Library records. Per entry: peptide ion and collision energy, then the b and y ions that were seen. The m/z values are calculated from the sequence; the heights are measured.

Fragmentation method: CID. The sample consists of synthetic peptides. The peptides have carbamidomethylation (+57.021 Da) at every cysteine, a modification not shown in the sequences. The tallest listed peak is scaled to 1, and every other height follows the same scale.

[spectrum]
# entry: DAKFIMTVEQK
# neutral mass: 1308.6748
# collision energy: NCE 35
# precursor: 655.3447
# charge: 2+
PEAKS
187.071,0.01 b2
275.171,0.09 y2
288.163,0.01 b5++
302.669,0.01 y5++
315.166,0.09 b3
368.189,0.01 y6++
404.207,0.06 b7++
404.214,0.06 y3
424.731,0.01 y7++
453.741,0.01 b8++
462.235,0.36 b4
498.265,0.01 y8++
503.282,0.10 y4
518.263,0.01 b9++
562.313,0.66 y9++
575.319,0.29 b5
604.330,0.26 y5
706.359,0.13 b6
735.371,0.65 y6
807.407,0.05 b7
848.455,0.85 y7
906.475,0.08 b8
995.523,1.00 y8
1035.518,0.14 b9
1123.618,0.02 y9
1163.577,0.05 b10
1194.655,0.01 y10

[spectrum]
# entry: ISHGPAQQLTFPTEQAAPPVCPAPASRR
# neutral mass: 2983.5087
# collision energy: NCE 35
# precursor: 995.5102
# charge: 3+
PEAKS
282.150,0.01 b6++
329.193,0.01 y6++
338.182,0.08 b3
377.720,0.05 y7++
395.204,0.11 b4
410.209,0.01 b8++
418.252,0.01 y3
457.735,0.05 y8++
466.751,0.01 b9++
489.289,0.03 y4
492.257,0.01 b5
517.275,0.01 b10++
555.795,0.04 y10++
563.294,0.05 b6
586.342,0.03 y5
604.322,0.96 y11++
639.840,0.16 y12++
657.379,0.01 y6
675.359,0.04 y13++
691.352,0.12 b7
739.388,0.31 y14++
754.381,0.06 b14++
754.432,0.06 y7
803.910,0.03 y15++
818.410,0.01 b15++
819.411,0.11 b8
854.433,0.05 y16++
889.447,0.34 b17++
902.960,0.77 y17++
914.463,0.05 y8
932.495,0.49 b9
937.973,0.03 b18++
976.494,0.42 y18++
986.500,0.48 b19++
1013.531,0.01 y9
1027.018,0.90 y19++
1033.542,0.10 b10
1036.034,0.01 b20++
1083.560,1.00 y20++
1110.584,0.03 y10
1116.049,0.01 b21++
1164.576,0.02 b22++
1180.611,0.17 b11
1200.094,0.01 b23++
1207.636,0.10 y11
1248.621,0.07 b24++
1277.664,0.01 b12
1278.674,0.02 y12
1284.139,0.07 b25++
1327.655,0.02 b26++
1349.711,0.02 y13
1378.711,0.03 b13
1436.220,0.02 y27++
1477.769,0.03 y14
1507.754,0.06 b14
1606.812,0.01 y15
1635.812,0.02 b15
1706.850,0.03 b16
1707.859,0.02 y16
1777.887,0.22 b17
1804.912,0.01 y17
1874.940,0.01 b18

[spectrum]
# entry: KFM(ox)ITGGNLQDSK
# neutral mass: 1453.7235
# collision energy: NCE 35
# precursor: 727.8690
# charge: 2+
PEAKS
234.145,0.41 y2
276.171,0.11 b2
349.172,0.22 y3
376.194,0.04 b7++
381.193,0.07 y7++
409.704,0.05 y8++
423.206,0.09 b3
433.215,0.03 b8++
460.228,0.17 y9++
477.230,0.10 y4
489.758,0.07 b9++
516.770,0.08 y10++
536.290,0.24 b4
590.287,0.22 y11++
590.314,0.22 y5
611.300,0.16 b11++
637.338,0.33 b5
663.822,0.80 y12++
694.359,0.24 b6
704.357,0.24 y6
751.381,0.05 b7
761.379,0.22 y7
818.400,0.90 y8
865.424,0.13 b8
919.448,1.00 y9
978.508,0.23 b9
1032.532,0.67 y10
1106.566,0.26 b10
1179.567,0.46 y11
1221.593,0.93 b11
1308.625,0.34 b12
1326.636,0.38 y12

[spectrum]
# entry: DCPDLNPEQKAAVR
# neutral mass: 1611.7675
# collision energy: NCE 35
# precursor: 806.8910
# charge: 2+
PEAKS
274.187,0.01 y2
276.065,0.05 b2
345.224,0.03 y3
373.118,0.03 b3
401.233,0.01 y7++
416.262,0.06 y4
449.759,0.03 y8++
488.145,0.04 b4
506.780,0.01 y9++
544.357,0.04 y5
563.322,0.14 y10++
599.264,0.01 b10++
601.229,0.08 b5
620.836,0.05 y11++
669.362,0.41 y12++
670.301,0.25 b12++
672.415,0.08 y6
715.272,0.06 b6
719.835,0.01 b13++
749.378,1.00 y13++
801.458,0.01 y7
812.324,0.01 b7
898.510,0.63 y8
941.367,0.01 b8
1012.553,0.28 y9
1069.426,0.01 b9
1125.637,0.12 y10
1197.521,0.01 b10
1240.664,0.03 y11
1268.558,0.01 b11
1337.717,0.09 y12
1339.595,0.02 b12
1438.663,0.03 b13

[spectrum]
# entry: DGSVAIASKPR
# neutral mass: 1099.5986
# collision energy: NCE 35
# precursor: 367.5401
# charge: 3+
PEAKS
173.056,0.17 b2
175.119,0.01 y1
200.637,0.01 y3++
244.153,0.02 y4++
260.088,0.14 b3
272.172,0.06 y2
279.672,0.20 y5++
336.214,0.17 y6++
359.156,0.04 b4
371.732,0.36 y7++
400.267,0.02 y3
415.224,0.01 b9++
421.266,0.78 y8++
430.193,0.01 b5
464.782,1.00 y9++
487.299,0.05 y4
493.293,0.11 y10++
543.277,0.01 b6
558.336,0.11 y5
614.314,0.01 b7
671.420,0.01 y6
742.457,0.01 y7

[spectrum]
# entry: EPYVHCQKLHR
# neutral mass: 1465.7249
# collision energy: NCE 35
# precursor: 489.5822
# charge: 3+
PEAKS
175.119,0.14 y1
213.135,0.04 y3++
227.103,0.05 b2
277.182,0.02 y4++
312.178,0.06 y2
341.211,0.03 y5++
390.166,0.09 b3
421.227,0.30 y6++
425.262,0.16 y3
457.695,0.13 b7++
489.234,0.01 b4
489.756,0.71 y7++
539.290,0.20 y8++
553.357,0.06 y4
620.822,1.00 y9++
646.814,0.05 b10++
669.348,0.04 y10++
681.415,0.07 y5
786.324,0.01 b6
841.446,0.03 y6
978.505,0.01 y7

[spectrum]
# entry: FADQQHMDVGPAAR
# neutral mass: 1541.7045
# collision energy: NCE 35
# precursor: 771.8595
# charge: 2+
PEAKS
219.113,0.01 b2
246.156,0.03 y2
317.193,0.01 y3
334.140,0.03 b3
343.185,0.01 y7++
414.246,0.15 y4
462.198,0.07 b4
471.267,0.66 y5
477.235,0.08 y9++
487.195,0.01 b8++
536.729,0.01 b9++
541.264,0.02 y10++
565.240,0.01 b10++
570.336,1.00 y6
590.257,0.11 b5
605.293,0.13 y11++
613.767,0.01 b11++
649.285,0.02 b12++
662.807,0.49 y12++
684.804,0.04 b13++
685.363,0.50 y7
698.325,0.16 y13++
727.316,0.34 b6
816.403,0.64 y8
858.356,0.30 b7
953.462,0.95 y9
973.383,0.73 b8
1072.452,0.54 b9
1081.521,0.19 y10
1129.473,0.18 b10
1209.579,0.03 y11
1226.526,0.01 b11
1297.563,0.04 b12
1324.606,0.04 y12
1368.600,0.11 b13
1395.643,0.01 y13

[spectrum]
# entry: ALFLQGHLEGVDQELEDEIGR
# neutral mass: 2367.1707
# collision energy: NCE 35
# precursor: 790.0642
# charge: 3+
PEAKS
232.140,0.10 y2
295.151,0.01 y5++
332.197,0.05 b3
345.224,0.15 y3
384.214,0.01 b7++
416.214,0.03 y7++
445.281,0.06 b4
474.267,0.12 y4
480.735,0.01 y8++
505.277,0.05 b9++
533.788,0.05 b10++
544.765,0.05 y9++
573.340,0.06 b5
583.322,0.26 b11++
589.294,0.48 y5
602.278,0.20 y10++
630.361,0.04 b6
640.835,0.33 b12++
651.812,0.04 y11++
680.323,0.14 y12++
704.865,0.23 b13++
718.337,0.78 y6
744.844,0.10 y13++
767.420,0.06 b7
769.386,0.97 b14++
801.386,0.01 y14++
825.928,0.56 b15++
831.421,0.69 y7
869.916,0.04 y15++
880.504,0.05 b8
890.449,0.45 b16++
898.427,0.20 y16++
960.463,0.23 y8
962.456,0.12 y17++
1009.547,0.26 b9
1066.568,0.08 b10
1069.026,1.00 b19++
1088.522,0.17 y9
1149.074,0.03 y20++
1165.636,0.47 b11
1203.549,0.28 y10
1280.663,0.13 b12
1359.639,0.02 y12
1408.722,0.01 b13
1537.765,0.02 b14
1650.849,0.01 b15
1795.846,0.01 y16

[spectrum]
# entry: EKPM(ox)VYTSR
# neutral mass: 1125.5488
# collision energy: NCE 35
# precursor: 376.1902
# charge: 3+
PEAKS
131.579,0.01 y2++
175.119,0.01 y1
178.102,0.01 b3++
182.103,0.05 y3++
251.620,0.01 b4++
258.145,0.01 b2
262.151,0.13 y2
263.635,0.29 y4++
301.154,0.03 b5++
313.169,0.05 y5++
355.198,0.03 b3
363.199,1.00 y3
382.686,0.01 b6++
386.687,0.01 y6++
433.210,0.01 b7++
435.213,0.06 y7++
476.726,0.01 b8++
499.260,0.01 y8++
502.233,0.01 b4
526.262,0.36 y4
601.301,0.01 b5
625.330,0.03 y5
764.365,0.01 b6